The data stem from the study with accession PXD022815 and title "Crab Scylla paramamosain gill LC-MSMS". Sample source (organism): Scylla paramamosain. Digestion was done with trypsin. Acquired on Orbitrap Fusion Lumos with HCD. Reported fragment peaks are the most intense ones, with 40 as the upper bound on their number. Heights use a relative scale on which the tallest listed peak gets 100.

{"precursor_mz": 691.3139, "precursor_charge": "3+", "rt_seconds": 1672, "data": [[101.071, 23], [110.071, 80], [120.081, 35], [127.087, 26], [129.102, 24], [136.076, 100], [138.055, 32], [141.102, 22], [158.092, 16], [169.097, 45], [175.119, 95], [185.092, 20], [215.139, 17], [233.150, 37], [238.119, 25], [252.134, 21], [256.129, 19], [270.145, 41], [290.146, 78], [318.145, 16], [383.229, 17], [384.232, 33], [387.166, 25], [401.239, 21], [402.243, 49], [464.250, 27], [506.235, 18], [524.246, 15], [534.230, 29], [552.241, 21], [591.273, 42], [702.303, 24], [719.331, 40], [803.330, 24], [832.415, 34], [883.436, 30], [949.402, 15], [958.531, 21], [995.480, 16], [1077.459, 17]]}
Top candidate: EDGLHPGDQQYLQSVDDR
Confidence in the match: good
Next best: nothing close
Theoretical neutral mass: 2070.9243 Da; Precursor error: -2.1 ppm; Bond coverage: 8 of 17; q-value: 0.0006; Organism: Scylla paramamosain; Observed mass: 2070.920 Da
Peak annotations: {"136.076": "immonium Y", "175.119": "y1", "110.071": "immonium H", "290.146": "y2", "591.273": "y5", "719.331": "y6", "832.415": "y7", "534.230": "b5-H2O", "387.166": "y3-H2O", "702.303": "y6-NH3", "803.330": "b8-H2O", "101.071": "immonium Q", "552.241": "b5", "1077.459": "b10", "995.480": "y8", "158.092": "y1-NH3", "524.246": "a5", "949.402": "b9"}